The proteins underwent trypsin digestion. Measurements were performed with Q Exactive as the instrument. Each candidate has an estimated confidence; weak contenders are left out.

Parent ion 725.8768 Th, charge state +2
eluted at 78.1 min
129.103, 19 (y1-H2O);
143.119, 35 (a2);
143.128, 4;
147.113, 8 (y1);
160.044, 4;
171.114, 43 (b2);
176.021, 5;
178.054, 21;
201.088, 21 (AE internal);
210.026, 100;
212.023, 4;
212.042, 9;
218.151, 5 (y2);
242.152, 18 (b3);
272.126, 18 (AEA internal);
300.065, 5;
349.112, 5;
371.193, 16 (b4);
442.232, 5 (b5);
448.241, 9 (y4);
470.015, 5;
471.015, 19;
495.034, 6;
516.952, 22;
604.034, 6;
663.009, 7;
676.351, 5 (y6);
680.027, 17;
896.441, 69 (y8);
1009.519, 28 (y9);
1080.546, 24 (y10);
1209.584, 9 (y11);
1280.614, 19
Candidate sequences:
1. AVAEALGYEVTEAK [99%]
Modified residues: none | Chemical formula: C64H103N15O23 | Theoretical neutral mass: 1449.7351 Da | Precursor mass error: +2.7 ppm | Cleavages seen: 9 of 13 | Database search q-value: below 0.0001 | Neutral mass: 1449.739 Da